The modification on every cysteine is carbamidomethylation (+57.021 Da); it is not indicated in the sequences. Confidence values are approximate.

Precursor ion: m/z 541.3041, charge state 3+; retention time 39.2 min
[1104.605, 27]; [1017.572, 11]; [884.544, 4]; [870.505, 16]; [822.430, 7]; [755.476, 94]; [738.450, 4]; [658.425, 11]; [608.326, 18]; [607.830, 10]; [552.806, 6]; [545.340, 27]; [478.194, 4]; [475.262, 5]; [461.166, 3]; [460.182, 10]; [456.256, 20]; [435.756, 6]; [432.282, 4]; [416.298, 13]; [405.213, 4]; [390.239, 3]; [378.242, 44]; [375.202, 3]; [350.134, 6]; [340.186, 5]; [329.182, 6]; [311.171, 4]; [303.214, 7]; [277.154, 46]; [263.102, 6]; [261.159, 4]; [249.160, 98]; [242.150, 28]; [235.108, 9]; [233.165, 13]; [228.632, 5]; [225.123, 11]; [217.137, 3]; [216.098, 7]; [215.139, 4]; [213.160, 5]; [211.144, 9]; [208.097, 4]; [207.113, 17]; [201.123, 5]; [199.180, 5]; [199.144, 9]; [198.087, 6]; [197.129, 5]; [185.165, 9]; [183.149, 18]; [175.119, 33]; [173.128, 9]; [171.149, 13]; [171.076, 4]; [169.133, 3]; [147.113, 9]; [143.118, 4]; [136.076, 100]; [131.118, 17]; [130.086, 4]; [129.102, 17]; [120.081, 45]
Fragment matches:
175.119 → y1
303.214 → y2
416.298 → y3
545.340 → y4
658.425 → y5
755.476 → y6
378.242 → y6^2
870.505 → y7
435.756 → y7^2
1017.572 → y8
1104.605 → y9
552.806 → y9^2
277.154 → b2
390.239 → b3
738.450 → y6-NH3
607.830 → y10-H2O^2
608.326 → y10-NH3^2
249.160 → a2
183.149 → PI-CO internal
198.087 → QS-H2O internal
207.113 → SF-CO internal
211.144 → PI internal
216.098 → QS internal
235.108 → SF internal
242.150 → LQ internal
263.102 → FD internal
311.171 → LQS-H2O internal
329.182 → LQS internal
340.186 → PIE internal
350.134 → SFD internal
405.213 → YLQ internal
478.194 → QSFD internal
120.081 → immonium F
136.076 → immonium Y
Ranking:
1. IYLQSFDPIELKR [very strong, 99%]
Mods: none
Precursor error: +1.8 ppm
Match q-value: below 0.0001
Protein match: glycerophosphodiester phosphodiesterase (glpQ, B6EMY9)
Residues: 198-210
Stretches of unproven order: I1-Y2

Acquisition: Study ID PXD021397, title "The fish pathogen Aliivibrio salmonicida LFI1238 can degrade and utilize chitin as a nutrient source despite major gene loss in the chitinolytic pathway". Sample from Aliivibrio salmonicida LFI1238. Conditions of this sample: strain: LFI1238; medium: minimal medium with 1% beta-chitin as sole carbon source; time: mid-exponential phase. Proteolytic enzyme: trypsin. The spectra come from Q Exactive, and fragmentation was by HCD.